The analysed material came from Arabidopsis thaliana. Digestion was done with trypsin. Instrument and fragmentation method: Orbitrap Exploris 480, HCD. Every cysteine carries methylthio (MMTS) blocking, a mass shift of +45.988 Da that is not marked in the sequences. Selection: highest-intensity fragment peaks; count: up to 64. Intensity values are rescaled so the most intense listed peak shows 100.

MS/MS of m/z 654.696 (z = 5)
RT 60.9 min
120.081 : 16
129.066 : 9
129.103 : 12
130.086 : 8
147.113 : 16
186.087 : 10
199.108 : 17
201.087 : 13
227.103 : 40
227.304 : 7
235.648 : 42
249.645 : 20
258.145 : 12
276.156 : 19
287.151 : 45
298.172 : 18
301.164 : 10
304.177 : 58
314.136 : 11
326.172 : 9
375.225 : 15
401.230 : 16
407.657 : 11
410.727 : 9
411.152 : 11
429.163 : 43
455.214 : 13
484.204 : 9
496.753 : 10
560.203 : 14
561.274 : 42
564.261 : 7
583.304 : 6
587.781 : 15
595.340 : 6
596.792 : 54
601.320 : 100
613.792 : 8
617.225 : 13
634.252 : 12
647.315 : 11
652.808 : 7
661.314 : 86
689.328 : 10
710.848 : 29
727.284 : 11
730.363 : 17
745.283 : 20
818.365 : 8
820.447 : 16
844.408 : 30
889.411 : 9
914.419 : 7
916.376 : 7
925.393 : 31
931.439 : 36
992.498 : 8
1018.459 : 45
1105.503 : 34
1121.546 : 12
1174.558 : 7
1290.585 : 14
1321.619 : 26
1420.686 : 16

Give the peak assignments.
147.11: y1 +K | 276.16: y2 +E | 375.23: y3 +V | 601.32: y5 +PE | 301.16: y5²⁺ | 730.36: y6 +E | 844.41: y7 +N | 931.44: y8 +S | 1105.50: y10 +SS | 1290.59: y12 +GQ | 925.39: y17²⁺ | 304.18: b2 +FR | 401.23: b3 +P | 249.65: b4²⁺ +P | 595.34: b5 +P | 298.17: b5²⁺ | 820.45: b7 +PQ | 410.73: b7²⁺ | 992.50: b9 +GD | 496.75: b9²⁺ | 1121.55: b10 +E | 561.27: b10²⁺ | 596.79: b11²⁺ +A | 1321.62: b12 +E | 661.31: b12²⁺ | 1420.69: b13 +V | 710.85: b13²⁺ | 129.10: y1-H2O | 130.09: y1-NH3 | 258.15: y2-H2O | 583.30: y5-H2O | 914.42: y8-NH3 | 287.15: b2-NH3 | 1174.56: b11-H2O | 186.09: internal QG | 199.11: internal PE-CO | 201.09: internal EA | 227.10: internal PE | 314.14: internal PES | 326.17: internal EVP | 429.16: internal PESD | 455.21: internal EVPE | 560.20: internal PESDM | 617.23: internal PESDMG | 120.08: imm(F)

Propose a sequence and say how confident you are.
FRPPPPQGDEAEVPESDMGQSSSNEPEVEK, 0.99

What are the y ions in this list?
y1, y2, y3, y5, y6, y7, y8, y10, y12 and y17.